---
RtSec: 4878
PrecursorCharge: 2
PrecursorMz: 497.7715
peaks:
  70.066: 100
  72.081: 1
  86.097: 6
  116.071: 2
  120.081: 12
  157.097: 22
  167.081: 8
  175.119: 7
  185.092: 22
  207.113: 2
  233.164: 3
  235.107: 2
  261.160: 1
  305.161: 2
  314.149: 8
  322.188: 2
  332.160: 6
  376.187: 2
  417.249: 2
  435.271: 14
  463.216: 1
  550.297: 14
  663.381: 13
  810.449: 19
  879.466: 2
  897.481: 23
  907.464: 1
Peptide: PSFIDLFR - 99%
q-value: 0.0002; Species: Bos taurus; Precursor neutral mass: 993.528 Da
Peaks accounted for: 70.066 = imm(P), 86.097 = imm(L/I), 120.081 = imm(F), 157.097 = a2+, 167.081 = b2-H2O+, 175.119 = y1+, 185.092 = b2+, 207.113 = int. SF-CO, 233.164 = int. FI-CO, 235.107 = int. SF, 261.160 = int. FI, 305.161 = y2-NH3+, 314.149 = b3-H2O+, 322.188 = y2+, 332.160 = b3+, 376.187 = int. FID, 435.271 = y3+, 463.216 = int. SFID, 550.297 = y4+, 663.381 = y5+, 810.449 = y6+, 879.466 = y7-H2O+, 897.481 = y7+

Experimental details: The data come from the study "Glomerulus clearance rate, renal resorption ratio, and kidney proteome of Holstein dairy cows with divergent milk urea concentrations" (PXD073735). The biological source of the sample is Bos taurus. Conditions of this sample: strain: German Holstein; material: kidney cortex and medulla; medium: total mixed ration, 15% crude protein. The proteins had been digested by trypsin. The instrument was Q Exactive HF.